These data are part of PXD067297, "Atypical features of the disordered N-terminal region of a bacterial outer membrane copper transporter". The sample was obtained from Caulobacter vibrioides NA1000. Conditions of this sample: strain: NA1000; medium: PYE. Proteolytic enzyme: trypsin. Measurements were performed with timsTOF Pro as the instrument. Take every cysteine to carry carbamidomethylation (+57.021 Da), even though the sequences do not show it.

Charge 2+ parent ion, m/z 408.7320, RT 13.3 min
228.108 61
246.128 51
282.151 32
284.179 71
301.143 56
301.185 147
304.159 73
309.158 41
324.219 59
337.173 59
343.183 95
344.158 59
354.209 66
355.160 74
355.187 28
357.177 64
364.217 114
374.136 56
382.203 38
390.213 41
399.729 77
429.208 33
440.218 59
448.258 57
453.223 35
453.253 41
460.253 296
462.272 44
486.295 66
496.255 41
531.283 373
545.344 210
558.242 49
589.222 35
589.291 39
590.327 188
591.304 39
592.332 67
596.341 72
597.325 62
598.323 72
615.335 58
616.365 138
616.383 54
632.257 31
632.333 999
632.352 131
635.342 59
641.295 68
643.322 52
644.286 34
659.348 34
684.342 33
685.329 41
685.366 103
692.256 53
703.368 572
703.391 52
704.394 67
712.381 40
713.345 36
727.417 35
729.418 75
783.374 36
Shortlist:
* LATAGVER	0.99
PTMs: none
Chemical formula: C34H61N11O12
Intensity explained: 43%
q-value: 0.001
Protein's organism: Caulobacter vibrioides
Order taken from the database: G5-V6, E7-R8
Peak assignments:
  632.333 y6
  703.368 y7
  531.283 y5
  460.253 y4
  685.366 y7-18
  343.183 y7-18^2+
  399.729 precursor-18^2+
  304.159 y2